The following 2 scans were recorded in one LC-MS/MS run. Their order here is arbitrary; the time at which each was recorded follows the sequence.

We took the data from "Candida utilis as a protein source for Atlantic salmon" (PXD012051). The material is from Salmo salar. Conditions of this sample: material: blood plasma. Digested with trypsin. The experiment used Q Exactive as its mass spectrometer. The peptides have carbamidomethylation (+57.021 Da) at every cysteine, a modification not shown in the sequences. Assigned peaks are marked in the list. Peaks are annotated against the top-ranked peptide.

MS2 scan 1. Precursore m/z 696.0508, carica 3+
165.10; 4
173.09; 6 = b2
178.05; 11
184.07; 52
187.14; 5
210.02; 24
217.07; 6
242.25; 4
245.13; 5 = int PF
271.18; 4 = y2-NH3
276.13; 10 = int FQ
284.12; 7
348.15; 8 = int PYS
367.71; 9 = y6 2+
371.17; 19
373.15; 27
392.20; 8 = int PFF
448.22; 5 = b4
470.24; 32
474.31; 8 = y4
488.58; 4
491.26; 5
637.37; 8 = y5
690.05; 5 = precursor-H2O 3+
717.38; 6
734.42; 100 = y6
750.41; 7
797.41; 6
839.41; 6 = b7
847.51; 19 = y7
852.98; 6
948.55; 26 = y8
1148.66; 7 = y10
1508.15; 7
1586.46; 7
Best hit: TAFQPFFVSLTLPYSVIR
Confidence: confident, 99%
Not ruled out: n/a
tR = 146.2 min

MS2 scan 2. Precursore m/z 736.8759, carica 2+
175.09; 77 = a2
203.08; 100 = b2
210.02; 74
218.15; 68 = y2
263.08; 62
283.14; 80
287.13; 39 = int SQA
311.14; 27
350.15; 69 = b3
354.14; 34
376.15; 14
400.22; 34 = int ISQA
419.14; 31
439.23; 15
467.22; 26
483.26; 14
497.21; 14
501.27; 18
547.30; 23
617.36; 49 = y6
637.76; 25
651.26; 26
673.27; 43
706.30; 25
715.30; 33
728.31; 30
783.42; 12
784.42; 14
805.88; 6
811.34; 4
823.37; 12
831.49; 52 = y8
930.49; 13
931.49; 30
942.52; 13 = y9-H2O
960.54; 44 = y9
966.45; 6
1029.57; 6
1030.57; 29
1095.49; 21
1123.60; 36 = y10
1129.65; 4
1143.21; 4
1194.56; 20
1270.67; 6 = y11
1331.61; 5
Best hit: MAFYETISQAIKA
Confidence: confident, 99%
Not ruled out: n/a
tR = 104.6 min